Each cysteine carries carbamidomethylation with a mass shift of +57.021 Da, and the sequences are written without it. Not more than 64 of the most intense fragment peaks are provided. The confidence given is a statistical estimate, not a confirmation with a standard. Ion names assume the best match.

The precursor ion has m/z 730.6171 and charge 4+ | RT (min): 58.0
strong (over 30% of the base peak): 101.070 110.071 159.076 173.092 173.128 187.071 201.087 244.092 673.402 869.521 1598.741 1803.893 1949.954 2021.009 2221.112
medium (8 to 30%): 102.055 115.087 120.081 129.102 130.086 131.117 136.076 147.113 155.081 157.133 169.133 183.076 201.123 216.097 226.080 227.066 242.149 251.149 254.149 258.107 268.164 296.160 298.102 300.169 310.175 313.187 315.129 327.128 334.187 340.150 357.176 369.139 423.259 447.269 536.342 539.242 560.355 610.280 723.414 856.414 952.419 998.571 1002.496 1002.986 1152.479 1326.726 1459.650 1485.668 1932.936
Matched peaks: 147.113 (y1) | 310.175 (y2) | 423.259 (y3) | 536.342 (y4) | 673.402 (y5) | 869.521 (y7) | 998.571 (y8) | 1326.726 (y11) | 1949.954 (y16) | 2021.009 (y17) | 2221.112 (y19) | 201.087 (b2) | 129.102 (y1-H2O) | 130.086 (y1-NH3) | 1803.893 (y15-NH3) | 1932.936 (y16-NH3) | 1002.496 (y17-NH3²⁺) | 183.076 (b2-H2O) | 296.160 (b3-H2O) | 539.242 (b5-H2O) | 610.280 (b6-H2O) | 102.055 (a1) | 173.092 (a2) | 159.076 (internal AS) | 173.128 (internal SL-CO) | 187.071 (internal DA) | 201.123 (internal SL) | 216.097 (internal SQ) | 242.149 (internal LQ) | 244.092 (internal QD) | 251.149 (internal HL) | 258.107 (internal EQ) | 313.187 (internal ALQ) | 315.129 (internal QDA) | 334.187 (internal PVH) | 357.176 (internal LQD) | 447.269 (internal PVHL) | 560.355 (internal PVHLL) | 723.414 (internal PVHLLY) | 101.070 (imm. Q) | 110.071 (imm. H) | 136.076 (imm. Y)
Best candidate: EALQDAASLAEQDNHSQIEPVHLLYK
Match probability: 0.90
Mods: none; Calculated monoisotopic mass: 2918.4410 Da; Intensity explained: 80%; Bonds covered: 12 of 25; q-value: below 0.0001; Neutral mass: 2918.439 Da; Residues the ladder does not order: E1-A2, L3-A7, S8-L9, E11-H15, S16-I18, P20-V21

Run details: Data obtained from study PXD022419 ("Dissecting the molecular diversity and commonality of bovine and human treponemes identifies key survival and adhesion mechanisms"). The sample: material: cell pellet. Digestion was done with trypsin. For these measurements the instrument was Q Exactive.